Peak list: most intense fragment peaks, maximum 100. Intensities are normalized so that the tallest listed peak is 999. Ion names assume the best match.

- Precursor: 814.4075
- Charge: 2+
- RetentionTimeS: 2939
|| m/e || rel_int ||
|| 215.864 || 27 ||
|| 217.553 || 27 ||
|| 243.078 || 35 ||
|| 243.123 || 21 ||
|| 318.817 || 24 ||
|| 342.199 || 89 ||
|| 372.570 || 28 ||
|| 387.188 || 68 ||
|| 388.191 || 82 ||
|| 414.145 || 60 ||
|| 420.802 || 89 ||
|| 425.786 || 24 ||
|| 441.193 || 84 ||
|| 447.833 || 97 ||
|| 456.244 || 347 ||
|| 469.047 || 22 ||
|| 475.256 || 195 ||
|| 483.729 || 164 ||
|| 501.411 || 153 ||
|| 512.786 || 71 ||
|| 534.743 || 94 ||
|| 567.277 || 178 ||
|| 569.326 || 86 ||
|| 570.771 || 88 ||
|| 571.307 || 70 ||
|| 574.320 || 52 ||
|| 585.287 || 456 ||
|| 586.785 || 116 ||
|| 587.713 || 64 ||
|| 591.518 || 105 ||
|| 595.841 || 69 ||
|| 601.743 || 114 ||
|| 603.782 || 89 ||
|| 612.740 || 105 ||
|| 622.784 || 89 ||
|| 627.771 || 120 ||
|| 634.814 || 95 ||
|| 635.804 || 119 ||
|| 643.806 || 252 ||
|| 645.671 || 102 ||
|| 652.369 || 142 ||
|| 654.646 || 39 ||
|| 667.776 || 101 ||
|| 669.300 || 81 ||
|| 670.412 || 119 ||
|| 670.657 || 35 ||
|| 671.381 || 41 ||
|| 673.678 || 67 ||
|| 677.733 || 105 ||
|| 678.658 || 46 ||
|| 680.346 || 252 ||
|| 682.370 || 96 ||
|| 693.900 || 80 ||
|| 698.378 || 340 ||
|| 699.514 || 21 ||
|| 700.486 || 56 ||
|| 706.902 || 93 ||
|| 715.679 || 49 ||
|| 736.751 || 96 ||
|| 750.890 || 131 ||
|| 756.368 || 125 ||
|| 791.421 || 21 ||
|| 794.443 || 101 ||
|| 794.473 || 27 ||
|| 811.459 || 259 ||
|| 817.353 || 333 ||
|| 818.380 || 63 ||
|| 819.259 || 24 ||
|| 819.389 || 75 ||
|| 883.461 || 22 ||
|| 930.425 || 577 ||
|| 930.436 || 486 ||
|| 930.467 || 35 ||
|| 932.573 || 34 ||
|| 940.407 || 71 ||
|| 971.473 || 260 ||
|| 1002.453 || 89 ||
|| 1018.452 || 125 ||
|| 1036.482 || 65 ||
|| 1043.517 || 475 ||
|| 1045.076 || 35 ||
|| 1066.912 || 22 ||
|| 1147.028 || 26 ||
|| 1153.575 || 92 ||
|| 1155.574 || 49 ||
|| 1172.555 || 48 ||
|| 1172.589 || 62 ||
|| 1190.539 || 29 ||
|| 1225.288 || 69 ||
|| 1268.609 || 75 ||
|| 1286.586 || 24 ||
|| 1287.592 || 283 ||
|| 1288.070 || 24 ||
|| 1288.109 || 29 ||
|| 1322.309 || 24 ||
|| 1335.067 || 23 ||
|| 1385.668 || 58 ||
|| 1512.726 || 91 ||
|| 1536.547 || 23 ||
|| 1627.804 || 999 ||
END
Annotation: y(4) = 475.256 | y(5) +V = 574.320 | y(6) +Y[Phospho] = 817.353 | y(7) +I = 930.436 | y(8) +I = 1043.517 | y(9) +E = 1172.555 | y(9) 2+ = 586.785 | y(10) +N = 1286.586 | y(10) 2+ = 643.806 | y(11) +V = 1385.668 | b(3) +ELV = 342.199 | b(4) +N = 456.244 | b(5) +E = 585.287 | b(6) +I = 698.378 | b(7) +I = 811.459 | b(9) +Y[Phospho]V = 1153.575 | y(3)-NH3 = 387.188 | y(10)-H2O = 1268.609 | b(5)-H2O = 567.277 | b(7)-NH3 = 794.443 | b(8)-H2O = 1036.482 | precursor = 1627.804 | int Y[Phospho]VA = 414.145
Peptide matches:
1. ELVNEIIY[Phospho]VAQEK (prob. 0.99)
Theoretical neutral mass: 1626.7906 Da; Mass error: +6.0 ppm; Explained intensity: 45%; Backbone bonds with an ion: 8 of 12; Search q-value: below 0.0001; Organism: Homo sapiens; Measured neutral mass: 1626.800 Da; Stretches of unproven order: E1-L2, A10-K13

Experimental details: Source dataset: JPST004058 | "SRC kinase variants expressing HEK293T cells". Derived from Homo sapiens. Sample details: strain: HEK293T; material: cell lysate; extract: TiO2 phosphopeptide enrichment. Proteolysis: trypsin.